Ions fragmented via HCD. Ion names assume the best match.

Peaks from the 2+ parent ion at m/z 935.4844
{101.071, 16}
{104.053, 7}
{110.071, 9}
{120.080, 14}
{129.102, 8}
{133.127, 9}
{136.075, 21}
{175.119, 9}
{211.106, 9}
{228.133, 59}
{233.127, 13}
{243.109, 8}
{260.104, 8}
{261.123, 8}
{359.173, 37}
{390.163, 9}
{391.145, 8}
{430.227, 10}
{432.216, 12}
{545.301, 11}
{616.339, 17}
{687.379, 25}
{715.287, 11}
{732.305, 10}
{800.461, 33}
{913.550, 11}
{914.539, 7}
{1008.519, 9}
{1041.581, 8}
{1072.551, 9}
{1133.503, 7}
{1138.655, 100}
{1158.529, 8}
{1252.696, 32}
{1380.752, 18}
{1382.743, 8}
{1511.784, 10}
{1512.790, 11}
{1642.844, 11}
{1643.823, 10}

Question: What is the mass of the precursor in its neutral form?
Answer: Neutral mass: 1868.954 Da; formula: (m/z − 1.00728) × 2.

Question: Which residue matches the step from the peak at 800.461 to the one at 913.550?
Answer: Measured gap 113.089 versus residue mass 113.084: a match to leucine or isoleucine (L/I).

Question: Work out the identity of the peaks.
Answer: y1 (175.119); y3 (432.216); y4 (545.301); y5 (616.339); y6 (687.379); y7 (800.461); y8 (913.550); y10 (1138.655); y11 (1252.696); y12 (1380.752); y13 (1511.784); y14 (1642.844); b2 (228.133); b3 (359.173); b6 (732.305); b2-NH3 (211.106); b6-NH3 (715.287); int(QN) (243.109); int(QM) (260.104); int(QMM) (391.145); imm. Q (101.071); imm. M (104.053); y13 13C (1512.790)

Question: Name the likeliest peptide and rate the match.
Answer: VQMMQNPQILAALQER
Estimated probability: 0.99

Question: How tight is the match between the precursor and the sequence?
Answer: Using the theoretical m/z of 935.4873, one obtains an error of -3.1 ppm.

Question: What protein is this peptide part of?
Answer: Nucleosome assembly protein 1-like 1 (NAP1L1, P55209), residues 40 to 55.